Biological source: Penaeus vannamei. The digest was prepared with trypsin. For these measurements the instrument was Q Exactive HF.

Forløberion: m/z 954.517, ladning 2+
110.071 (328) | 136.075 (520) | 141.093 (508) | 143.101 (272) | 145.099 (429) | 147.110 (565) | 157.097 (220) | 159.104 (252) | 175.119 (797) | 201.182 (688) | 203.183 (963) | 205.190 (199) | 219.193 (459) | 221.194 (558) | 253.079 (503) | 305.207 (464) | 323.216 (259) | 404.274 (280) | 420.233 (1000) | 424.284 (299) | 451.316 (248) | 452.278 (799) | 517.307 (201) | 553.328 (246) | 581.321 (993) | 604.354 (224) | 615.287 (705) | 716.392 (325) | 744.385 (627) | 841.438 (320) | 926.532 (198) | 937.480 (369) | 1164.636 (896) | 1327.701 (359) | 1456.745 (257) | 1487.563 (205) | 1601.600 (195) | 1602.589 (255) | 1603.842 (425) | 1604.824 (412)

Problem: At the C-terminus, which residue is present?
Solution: R, arginine.

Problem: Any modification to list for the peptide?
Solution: Yes, namely an iTRAQ 8-plex tag on the N-terminus.

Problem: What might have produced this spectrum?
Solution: (+304.21)-FEYPIPPNELTQR
Posterior probability: 99%

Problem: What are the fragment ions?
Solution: 175.119 (y1); 517.307 (y4); 1164.636 (y10); 1327.701 (y11); 1456.745 (y12); 452.278 (b1); 581.321 (b2); 744.385 (b3); 841.438 (b4); 937.480 (y8-NH3); 424.284 (a1); 553.328 (a2); 716.392 (a3); 136.075 (imm. Y)

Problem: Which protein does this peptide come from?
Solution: Putative extended synaptotagmin-2-like (C7M84_014104, A0A3R7PDZ9), residues 107 to 119.